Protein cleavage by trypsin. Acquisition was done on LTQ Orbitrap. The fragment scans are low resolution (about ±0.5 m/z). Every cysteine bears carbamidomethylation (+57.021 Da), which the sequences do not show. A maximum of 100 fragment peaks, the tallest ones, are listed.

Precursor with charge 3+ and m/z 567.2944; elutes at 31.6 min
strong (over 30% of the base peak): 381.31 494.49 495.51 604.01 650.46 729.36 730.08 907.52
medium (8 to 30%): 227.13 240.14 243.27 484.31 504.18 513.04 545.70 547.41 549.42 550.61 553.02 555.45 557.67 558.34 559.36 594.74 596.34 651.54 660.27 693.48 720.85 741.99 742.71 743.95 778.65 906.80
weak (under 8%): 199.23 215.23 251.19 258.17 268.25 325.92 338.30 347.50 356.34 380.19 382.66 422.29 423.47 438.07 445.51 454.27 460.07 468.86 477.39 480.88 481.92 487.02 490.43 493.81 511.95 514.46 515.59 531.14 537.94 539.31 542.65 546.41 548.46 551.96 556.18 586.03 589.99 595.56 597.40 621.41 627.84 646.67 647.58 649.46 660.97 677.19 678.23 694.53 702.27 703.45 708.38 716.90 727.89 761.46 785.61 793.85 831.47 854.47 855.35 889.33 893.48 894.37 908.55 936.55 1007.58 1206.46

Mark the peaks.
268.25 [y2], 381.31 [y3], 494.49 [y4], 553.02 [y10^2+], 621.41 [y11^2+], 729.36 [y13^2+], 243.27 [b2], 596.34 [b5], 936.55 [b8], 468.86 [b8^2+], 604.01 [b11^2+], 660.27 [b12^2+], 547.41 [y5-H2O], 559.36 [b10-H2O^2+], 215.23 [a2], 504.18 [b9^2+ or y9^2+], 693.48 [y6 or b6], 597.40 [b5 isotope]

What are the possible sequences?
LESEHPDQAQAILSR(+6)
Certainty: confident, 99%
Alternative assignments: none found

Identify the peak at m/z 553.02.
m/z 553.02: y10^2+, the last 10 residues (PDQAQAILSR), charge 2+.

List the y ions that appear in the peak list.
y2, y3, y4, y10, y11 and y13.

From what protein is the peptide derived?
Spectrin beta chain, non-erythrocytic 1 (Sptbn1, Q62261), residues 1022 to 1036.